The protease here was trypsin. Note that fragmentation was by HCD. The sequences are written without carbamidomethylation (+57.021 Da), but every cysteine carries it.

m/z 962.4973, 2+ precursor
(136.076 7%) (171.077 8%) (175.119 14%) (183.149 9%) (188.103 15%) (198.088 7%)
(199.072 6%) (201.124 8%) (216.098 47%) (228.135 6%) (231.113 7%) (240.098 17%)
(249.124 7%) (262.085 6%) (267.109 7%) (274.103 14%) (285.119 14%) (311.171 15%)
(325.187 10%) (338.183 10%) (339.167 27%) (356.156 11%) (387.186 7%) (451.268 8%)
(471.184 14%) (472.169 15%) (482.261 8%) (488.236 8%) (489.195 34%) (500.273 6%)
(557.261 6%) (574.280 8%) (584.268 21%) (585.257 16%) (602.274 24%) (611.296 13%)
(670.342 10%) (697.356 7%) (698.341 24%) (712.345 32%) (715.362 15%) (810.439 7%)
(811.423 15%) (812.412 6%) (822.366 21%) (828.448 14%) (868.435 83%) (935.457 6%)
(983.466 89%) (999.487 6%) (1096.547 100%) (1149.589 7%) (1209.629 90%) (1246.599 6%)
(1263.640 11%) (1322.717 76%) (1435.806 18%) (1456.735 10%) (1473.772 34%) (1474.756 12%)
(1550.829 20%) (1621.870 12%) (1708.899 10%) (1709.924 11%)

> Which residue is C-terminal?
That is arginine (R).

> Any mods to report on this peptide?
No, none.

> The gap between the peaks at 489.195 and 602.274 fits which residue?
The peaks are 113.079 apart, matching leucine or isoleucine (L/I) with residue mass 113.084.

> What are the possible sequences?
NTSADILLLDGVTCLYR
Reliability: confident, 99%
Alternative assignments: none in contention

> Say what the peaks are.
1096.547 y9 | 1209.629 y10 | 983.466 y8 | 868.435 y7 | 1322.717 y11 | 216.098 b2 | 489.195 b5 | 712.345 y5 | 698.341 b7-NH3 | 602.274 b6 | 584.268 b6-H2O | 1550.829 y13 | 1435.806 y12 | 585.257 b6-NH3 | 472.169 b5-NH3 | 188.103 a2 | 811.423 y6 | 715.362 b7 | 828.448 b8 | 175.119 y1 | 471.184 b5-H2O | 274.103 int(SAD) | 285.119 b3-H2O | 611.296 y4 | 1621.870 y14 | 356.156 b4-H2O | 1708.899 y15 | 338.183 y2 | 451.268 y3 | 201.124 int(VT) | 574.280 a6 | 387.186 int(SADI) | 198.088 b2-H2O | 810.439 b8-H2O | 697.356 b7-H2O | 136.076 imm Y | 199.072 b2-NH3 | 262.085 int(TC)